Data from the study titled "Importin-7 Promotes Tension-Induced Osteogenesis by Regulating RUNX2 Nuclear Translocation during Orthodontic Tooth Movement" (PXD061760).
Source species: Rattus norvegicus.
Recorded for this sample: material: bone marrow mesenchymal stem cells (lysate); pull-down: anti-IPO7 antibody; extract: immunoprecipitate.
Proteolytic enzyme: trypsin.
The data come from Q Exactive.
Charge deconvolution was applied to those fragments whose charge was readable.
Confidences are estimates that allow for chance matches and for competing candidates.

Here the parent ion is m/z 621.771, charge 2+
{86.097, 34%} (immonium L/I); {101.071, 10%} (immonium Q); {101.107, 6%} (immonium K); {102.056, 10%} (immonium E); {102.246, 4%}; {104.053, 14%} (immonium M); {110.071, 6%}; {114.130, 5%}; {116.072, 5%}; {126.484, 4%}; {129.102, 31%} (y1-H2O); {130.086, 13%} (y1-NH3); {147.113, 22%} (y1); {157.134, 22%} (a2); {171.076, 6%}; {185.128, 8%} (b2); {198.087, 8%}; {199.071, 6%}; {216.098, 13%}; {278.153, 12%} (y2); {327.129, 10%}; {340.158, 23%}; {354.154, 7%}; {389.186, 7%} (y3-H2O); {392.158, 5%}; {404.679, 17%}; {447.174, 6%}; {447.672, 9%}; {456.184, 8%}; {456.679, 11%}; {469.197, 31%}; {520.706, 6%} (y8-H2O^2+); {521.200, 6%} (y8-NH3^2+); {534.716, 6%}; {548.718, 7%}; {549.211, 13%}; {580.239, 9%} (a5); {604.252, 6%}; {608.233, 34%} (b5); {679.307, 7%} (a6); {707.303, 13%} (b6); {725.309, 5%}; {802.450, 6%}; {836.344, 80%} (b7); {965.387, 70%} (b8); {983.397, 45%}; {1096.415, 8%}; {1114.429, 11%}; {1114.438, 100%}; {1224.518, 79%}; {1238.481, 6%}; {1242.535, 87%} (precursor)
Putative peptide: ALEQQVEEMK + a calcium ion in place of two protons (+37.947 Da) (site open)
Certainty: fairly confident, 90%
Species: Rattus norvegicus
Neutral mass: 1241.527 Da